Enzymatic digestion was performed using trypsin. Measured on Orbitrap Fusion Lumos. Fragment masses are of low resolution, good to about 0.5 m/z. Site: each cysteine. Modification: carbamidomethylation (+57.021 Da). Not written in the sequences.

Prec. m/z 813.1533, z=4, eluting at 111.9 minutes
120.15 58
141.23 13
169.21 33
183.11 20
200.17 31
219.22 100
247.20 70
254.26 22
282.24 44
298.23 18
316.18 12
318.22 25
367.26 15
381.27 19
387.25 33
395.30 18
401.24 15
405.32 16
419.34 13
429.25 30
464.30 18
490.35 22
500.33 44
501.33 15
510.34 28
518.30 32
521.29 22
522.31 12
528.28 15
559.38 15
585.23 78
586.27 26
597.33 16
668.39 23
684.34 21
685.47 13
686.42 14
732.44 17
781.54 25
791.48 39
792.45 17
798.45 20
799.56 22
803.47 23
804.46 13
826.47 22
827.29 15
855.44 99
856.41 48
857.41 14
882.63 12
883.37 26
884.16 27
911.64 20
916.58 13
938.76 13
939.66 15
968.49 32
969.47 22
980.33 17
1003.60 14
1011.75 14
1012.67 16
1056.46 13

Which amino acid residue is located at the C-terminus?
It is lysine (K).

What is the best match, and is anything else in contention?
{"FVASLPALIDSIEQDGHTCNLIGNVGFM[+15.9949]SK": "very strong"}

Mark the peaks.
219.22  a2
855.44  y8
585.23  y5
247.20  b2
120.15  imm(F)
856.41  y8 13C
500.33  b5-H2O
791.48  b15-H2O^2
387.25  b4-H2O
518.30  b5
968.49  y9
883.37  y16^2
586.27  y5 13C
318.22  b3
781.54  b8-H2O
668.39  b7-H2O
799.56  b8
490.35  a5
969.47  y9 13C
684.34  y6
798.45  y7
381.27  y3
405.32  b4
597.33  b6-H2O
501.33  b5-H2O 13C
528.28  y4
686.42  b7

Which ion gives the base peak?
It is a2 at m/z 219.22: the first 2 residues (FV), charge 1+, minus CO.

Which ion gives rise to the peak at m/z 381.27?
m/z 381.27 corresponds to y3, i.e. the last 3 residues (MSK), charge 1+.